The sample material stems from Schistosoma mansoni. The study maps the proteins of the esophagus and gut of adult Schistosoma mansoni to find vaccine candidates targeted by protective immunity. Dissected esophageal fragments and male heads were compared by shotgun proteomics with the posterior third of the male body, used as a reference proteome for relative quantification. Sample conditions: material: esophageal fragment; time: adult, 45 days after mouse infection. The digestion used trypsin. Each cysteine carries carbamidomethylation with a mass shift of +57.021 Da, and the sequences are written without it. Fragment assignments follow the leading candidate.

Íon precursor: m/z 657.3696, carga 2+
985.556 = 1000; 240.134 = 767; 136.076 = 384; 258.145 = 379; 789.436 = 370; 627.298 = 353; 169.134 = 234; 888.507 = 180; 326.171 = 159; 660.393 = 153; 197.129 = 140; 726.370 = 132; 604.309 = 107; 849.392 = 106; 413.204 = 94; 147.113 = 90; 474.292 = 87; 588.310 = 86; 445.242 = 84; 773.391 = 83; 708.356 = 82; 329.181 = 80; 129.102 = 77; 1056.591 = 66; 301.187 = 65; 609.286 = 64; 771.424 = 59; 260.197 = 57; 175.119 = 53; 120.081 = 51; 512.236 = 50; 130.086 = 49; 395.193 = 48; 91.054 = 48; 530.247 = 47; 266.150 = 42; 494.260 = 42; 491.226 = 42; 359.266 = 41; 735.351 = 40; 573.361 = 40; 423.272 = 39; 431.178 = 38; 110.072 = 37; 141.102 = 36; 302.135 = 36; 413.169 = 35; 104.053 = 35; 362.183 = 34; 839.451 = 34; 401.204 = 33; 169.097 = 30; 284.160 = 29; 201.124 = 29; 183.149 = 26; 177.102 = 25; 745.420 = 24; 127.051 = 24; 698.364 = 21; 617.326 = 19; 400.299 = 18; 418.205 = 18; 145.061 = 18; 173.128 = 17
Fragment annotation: 147.113 -> y1, 260.197 -> y2, 359.266 -> y3, 474.292 -> y4, 573.361 -> y5, 660.393 -> y6, 789.436 -> y7, 888.507 -> y8, 985.556 -> y9, 1056.591 -> y10, 145.061 -> b2, 258.145 -> b3, 329.181 -> b4, 129.102 -> y1-H2O, 130.086 -> y1-NH3, 771.424 -> y7-H2O, 127.051 -> b2-H2O, 240.134 -> b3-H2O, 301.187 -> a4, 141.102 -> int AP-CO, 169.097 -> int AP, 169.134 -> int PV-CO, 173.128 -> int SL-CO, 197.129 -> int PV, 201.124 -> int SL, 302.135 -> int SVD, 326.171 -> int PVE, 401.204 -> int SVDV, 413.204 -> int PVES, 431.178 -> int ESVD, 627.298 -> int PVESVD
Plausible peptides: {"GSLAPVESVDVIK": 0.99}
Modifications: none
Molecular formula: C58H100N14O20
Matched intensity: 71%
Cleavages seen: 11 of 12
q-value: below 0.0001
Protein: Putative programmed cell death 6-interacting protein (A0A3Q0KIV9)
Precursor neutral mass: 1312.725 Da
Residues whose order the peaks leave open: G1-S2